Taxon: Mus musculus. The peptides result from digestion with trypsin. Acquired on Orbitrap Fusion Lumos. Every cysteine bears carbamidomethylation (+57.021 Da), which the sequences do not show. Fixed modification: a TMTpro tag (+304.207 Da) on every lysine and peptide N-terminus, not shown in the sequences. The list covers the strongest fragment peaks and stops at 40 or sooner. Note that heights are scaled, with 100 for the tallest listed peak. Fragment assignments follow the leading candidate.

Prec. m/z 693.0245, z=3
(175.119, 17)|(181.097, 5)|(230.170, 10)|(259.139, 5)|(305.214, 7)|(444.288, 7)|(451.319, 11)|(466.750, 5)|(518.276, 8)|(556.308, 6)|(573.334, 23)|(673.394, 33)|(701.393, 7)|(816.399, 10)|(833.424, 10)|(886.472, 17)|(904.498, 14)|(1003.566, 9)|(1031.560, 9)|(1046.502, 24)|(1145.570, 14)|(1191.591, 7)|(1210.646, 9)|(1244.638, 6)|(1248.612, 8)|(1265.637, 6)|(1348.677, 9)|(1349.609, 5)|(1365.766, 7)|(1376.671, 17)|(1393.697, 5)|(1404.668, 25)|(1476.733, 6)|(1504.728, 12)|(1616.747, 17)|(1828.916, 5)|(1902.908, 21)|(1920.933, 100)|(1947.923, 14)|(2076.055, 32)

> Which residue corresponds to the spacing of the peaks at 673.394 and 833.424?
The residue mass of cysteine (C) with carbamidomethylation is 160.031, which matches the gap of 160.030.

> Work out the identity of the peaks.
175.119 y1 | 259.139 y2-NH3 | 305.214 cleaved tag | 466.750 b5^2+ | 556.308 y5-NH3 | 573.334 y5 | 673.394 b3 | 701.393 y6 | 816.399 b4-NH3 | 833.424 b4 | 886.472 y8 | 1003.566 a6 | 1031.560 b6 | 1046.502 y9 | 1145.570 y10 | 1191.591 b7 | 1244.638 y11 | 1248.612 b8 | 1348.677 a9 | 1376.671 b9 | 1404.668 y12 | 1476.733 a10 | 1504.728 b10 | 1616.747 y14

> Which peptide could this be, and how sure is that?
- RPDCVVCGQQPTVTR, probability 0.99